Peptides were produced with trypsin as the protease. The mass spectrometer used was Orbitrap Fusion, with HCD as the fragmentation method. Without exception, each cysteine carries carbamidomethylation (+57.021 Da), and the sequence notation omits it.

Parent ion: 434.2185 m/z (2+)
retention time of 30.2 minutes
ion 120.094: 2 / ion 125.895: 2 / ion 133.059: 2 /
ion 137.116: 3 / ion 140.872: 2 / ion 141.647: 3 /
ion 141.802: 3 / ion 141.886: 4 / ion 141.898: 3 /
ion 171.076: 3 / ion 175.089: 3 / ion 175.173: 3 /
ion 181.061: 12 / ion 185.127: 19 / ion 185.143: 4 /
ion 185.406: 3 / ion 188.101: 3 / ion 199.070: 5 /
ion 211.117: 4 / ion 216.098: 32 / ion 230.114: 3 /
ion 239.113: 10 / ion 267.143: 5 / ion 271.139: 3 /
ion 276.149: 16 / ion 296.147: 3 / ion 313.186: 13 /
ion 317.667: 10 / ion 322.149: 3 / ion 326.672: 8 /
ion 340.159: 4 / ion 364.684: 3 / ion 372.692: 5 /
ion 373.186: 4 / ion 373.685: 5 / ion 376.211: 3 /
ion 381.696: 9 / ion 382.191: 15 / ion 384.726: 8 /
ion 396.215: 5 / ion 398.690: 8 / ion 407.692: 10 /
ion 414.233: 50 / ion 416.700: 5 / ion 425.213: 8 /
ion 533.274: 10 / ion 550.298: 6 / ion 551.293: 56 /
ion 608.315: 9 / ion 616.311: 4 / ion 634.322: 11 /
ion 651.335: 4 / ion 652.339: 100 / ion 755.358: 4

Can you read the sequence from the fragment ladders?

The precursor, m/z 434.2185 with charge state 2+, has neutral mass 866.422 Da.

y series, C-terminal end first, starting from the mass of water plus a proton (19.018):
y1 185.127: +166.109 = R(+10.01)
y2 313.186: +128.059 = Q
y3 414.233: +101.047 = T
y4 551.293: +137.060 = H
y5 652.339: +101.046 = T
How far from the last y ion to MH+? 215.09 = perhaps N + T, or Q + S (order unknown)

From these steps alone: (215.09 Da)THTQR(+10).

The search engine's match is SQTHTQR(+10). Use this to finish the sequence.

SQ accounts for the 215.09 gap (calc. 215.091).
The whole peptide comes to 866.423 Da, against 866.422 measured.

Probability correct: 99%
Annotation: 185.127 = y1+ | 313.186 = y2+ | 414.233 = y3+ | 551.293 = y4+ | 276.149 = y4++ | 652.339 = y5+ | 326.672 = y5++ | 216.098 = b2+ | 267.143 = y4-H2O++ | 634.322 = y5-H2O+ | 317.667 = y5-H2O++ | 381.696 = y6-H2O++ | 382.191 = y6-NH3++ | 199.070 = b2-NH3+ | 188.101 = a2+ | 425.213 = parent-H2O++ | 211.117 = TH-CO internal | 230.114 = QT internal | 239.113 = TH internal | 322.149 = THT-H2O internal | 340.159 = THT internal